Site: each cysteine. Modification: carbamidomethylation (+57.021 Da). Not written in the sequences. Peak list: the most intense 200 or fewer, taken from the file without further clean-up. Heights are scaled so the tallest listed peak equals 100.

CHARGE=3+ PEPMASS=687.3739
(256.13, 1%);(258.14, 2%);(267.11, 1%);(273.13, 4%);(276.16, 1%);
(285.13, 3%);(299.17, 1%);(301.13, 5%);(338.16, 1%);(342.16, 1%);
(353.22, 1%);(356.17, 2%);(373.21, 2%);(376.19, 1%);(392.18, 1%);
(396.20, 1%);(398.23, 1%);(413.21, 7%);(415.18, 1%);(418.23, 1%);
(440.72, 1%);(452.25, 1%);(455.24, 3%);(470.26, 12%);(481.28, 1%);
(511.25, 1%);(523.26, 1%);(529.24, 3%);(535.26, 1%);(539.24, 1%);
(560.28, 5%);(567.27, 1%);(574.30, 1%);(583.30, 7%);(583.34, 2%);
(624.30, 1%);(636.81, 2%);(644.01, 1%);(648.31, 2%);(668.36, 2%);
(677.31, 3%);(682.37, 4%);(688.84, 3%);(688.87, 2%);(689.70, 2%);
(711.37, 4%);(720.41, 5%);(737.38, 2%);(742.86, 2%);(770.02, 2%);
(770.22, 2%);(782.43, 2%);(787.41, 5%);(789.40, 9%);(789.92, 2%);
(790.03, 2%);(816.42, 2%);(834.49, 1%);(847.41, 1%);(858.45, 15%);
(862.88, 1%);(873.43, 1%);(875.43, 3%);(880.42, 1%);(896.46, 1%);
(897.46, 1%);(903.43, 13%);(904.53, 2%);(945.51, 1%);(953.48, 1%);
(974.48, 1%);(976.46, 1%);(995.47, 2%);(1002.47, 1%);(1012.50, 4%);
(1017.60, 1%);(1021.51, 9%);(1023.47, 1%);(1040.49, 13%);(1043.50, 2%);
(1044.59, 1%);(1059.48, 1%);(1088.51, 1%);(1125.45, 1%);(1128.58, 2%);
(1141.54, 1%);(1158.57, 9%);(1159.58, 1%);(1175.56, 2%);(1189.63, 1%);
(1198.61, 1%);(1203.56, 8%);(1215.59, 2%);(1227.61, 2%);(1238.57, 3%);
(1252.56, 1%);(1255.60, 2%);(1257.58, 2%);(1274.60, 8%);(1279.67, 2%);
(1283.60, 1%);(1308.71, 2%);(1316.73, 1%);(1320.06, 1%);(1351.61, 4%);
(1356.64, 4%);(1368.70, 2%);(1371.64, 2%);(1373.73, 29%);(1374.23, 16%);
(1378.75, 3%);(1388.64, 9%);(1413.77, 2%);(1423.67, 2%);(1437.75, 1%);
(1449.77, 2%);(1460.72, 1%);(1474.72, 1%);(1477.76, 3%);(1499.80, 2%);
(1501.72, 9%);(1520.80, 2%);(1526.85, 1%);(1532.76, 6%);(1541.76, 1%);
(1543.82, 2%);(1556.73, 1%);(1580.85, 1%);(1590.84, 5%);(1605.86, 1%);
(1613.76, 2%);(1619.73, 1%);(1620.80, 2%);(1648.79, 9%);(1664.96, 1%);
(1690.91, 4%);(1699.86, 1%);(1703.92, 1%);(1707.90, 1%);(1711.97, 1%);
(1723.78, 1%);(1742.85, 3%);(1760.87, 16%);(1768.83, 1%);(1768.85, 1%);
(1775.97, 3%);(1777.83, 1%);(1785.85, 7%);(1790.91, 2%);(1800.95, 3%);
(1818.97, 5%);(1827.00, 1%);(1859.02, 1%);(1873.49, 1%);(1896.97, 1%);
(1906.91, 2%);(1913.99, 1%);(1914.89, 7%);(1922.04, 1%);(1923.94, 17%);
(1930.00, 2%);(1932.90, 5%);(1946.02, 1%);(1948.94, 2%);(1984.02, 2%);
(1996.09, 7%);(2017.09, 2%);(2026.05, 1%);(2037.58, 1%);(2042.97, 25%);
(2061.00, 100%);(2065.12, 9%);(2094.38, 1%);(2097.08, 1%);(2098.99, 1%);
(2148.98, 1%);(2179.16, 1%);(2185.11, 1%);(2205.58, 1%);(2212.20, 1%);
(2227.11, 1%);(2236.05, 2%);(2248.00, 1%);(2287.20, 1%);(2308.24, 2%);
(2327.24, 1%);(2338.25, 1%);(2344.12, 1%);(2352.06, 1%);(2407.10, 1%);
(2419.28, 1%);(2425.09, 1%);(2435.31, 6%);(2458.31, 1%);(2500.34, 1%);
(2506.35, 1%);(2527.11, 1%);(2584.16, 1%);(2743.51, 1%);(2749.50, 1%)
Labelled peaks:
| m/z | ion |
|---|---|
| 276.16 | y_2 +EK |
| 373.21 | y_3 +P |
| 470.26 | y_4 +P |
| 583.34 | y_5 +L |
| 720.41 | y_6 +H |
| 904.53 | y_8 +AL |
| 1017.60 | y_9 +L |
| 1279.67 | y_11 +DM[Oxidation] |
| 1378.75 | y_12 +V |
| 1605.86 | y_14 +QV |
| 1775.97 | y_16 +AV |
| 285.13 | b_2 +HF |
| 356.17 | b_3 +A |
| 455.24 | b_4 +V |
| 583.30 | b_5 +Q |
| 682.37 | b_6 +V |
| 896.46 | b_8 +VD |
| 1043.50 | b_9 +M[Oxidation] |
| 1227.61 | b_11 +LA |
| 1477.76 | b_13 +LH |
| 1590.84 | b_14 +L |
| 1913.99 | b_17 +PPE |
| 258.14 | y_2-H2O |
| 452.25 | y_4-H2O |
| 1711.97 | y_16-CH4SO |
| 338.16 | b_3-H2O |
| 1460.72 | b_13-NH3 |
| 1526.85 | b_14-CH4SO |
| 787.41 | b_14-NH3(2+) |
| 1896.97 | b_17-NH3 |
| 1449.77 | a_13 |
| 897.46 | b_8 iso1 |
Possible sequences:
  HFAVQVVDM[Oxidation]LALHLPPEK | 90%
PTMs: oxidation on M9
Chemical formula: C95H150N24O25S
Precursor mass error: +3.6 ppm
Intensity explained: 12%
Backbone bonds with an ion: 16 of 17
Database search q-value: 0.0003
Measured neutral mass: 2059.100 Da
Order not shown by the fragments: H1-F2

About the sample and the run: Species of origin: Mus musculus. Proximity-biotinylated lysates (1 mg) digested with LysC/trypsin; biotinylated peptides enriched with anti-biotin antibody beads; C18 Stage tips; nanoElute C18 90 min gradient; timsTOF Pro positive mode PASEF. The sample: treatment: proximity-dependent biotinylation of Lima1 interactors; extract: anti-biotin antibody enrichment of biotinylated peptides. The digesting enzyme was trypsin. The data come from timsTOF Pro. Processing: isotope clusters collapsed and converted to charge 1; other peaks left as measured.